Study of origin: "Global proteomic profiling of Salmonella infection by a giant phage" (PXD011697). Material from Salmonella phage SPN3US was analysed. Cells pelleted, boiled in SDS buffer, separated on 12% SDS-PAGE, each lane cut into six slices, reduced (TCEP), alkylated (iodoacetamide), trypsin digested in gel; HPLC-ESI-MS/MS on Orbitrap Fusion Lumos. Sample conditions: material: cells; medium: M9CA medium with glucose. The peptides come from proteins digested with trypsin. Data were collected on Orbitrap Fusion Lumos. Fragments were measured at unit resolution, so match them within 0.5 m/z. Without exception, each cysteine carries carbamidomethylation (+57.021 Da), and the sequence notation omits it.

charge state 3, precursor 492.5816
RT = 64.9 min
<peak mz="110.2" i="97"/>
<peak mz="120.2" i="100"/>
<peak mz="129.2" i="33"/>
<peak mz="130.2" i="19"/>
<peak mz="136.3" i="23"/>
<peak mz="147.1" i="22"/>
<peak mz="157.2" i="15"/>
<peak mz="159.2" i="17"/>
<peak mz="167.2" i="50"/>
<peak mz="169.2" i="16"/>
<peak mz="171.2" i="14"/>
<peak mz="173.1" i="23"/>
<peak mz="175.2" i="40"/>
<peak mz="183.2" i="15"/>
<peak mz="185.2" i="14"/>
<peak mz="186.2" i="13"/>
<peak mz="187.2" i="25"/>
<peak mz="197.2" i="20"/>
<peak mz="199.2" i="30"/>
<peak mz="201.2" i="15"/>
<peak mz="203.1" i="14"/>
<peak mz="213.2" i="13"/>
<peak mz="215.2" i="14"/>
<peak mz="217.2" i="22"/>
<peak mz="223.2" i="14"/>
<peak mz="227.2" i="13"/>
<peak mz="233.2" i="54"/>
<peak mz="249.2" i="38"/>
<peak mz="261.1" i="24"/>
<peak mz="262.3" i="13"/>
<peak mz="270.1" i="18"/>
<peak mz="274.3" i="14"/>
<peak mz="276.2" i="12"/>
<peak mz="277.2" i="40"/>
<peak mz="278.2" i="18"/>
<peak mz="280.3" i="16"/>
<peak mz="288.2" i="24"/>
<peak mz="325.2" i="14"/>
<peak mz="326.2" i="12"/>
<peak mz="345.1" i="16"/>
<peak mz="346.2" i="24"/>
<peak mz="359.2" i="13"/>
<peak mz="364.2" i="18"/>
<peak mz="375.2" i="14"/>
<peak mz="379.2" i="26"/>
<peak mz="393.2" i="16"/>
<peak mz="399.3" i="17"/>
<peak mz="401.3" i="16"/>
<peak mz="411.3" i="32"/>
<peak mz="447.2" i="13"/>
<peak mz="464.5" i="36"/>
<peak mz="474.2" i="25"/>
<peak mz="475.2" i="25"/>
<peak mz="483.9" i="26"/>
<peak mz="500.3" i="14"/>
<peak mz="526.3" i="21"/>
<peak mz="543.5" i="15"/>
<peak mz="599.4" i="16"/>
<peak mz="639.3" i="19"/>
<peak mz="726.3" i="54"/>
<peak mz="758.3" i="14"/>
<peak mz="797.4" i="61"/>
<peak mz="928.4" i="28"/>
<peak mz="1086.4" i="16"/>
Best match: IFESAMASLDHVR, probability 99%
Mods: none | Mass error: -0.6 ppm | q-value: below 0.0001 | Observed mass: 1474.723 Da | Residues the ladder does not order: I1-F2
Assignments:
| m/z | ion |
|---|---|
| 175.2 | y_1 |
| 274.3 | y_2 |
| 411.3 | y_3 |
| 526.3 | y_4 |
| 639.3 | y_5 |
| 726.3 | y_6 |
| 797.4 | y_7 |
| 399.3 | y_7^2 |
| 928.4 | y_8 |
| 464.5 | y_8^2 |
| 500.3 | y_9^2 |
| 1086.4 | y_10 |
| 261.1 | b_2 |
| 393.2 | y_3-H2O |
| 233.2 | a_2 |
| 110.2 | immonium H |
| 120.2 | immonium F |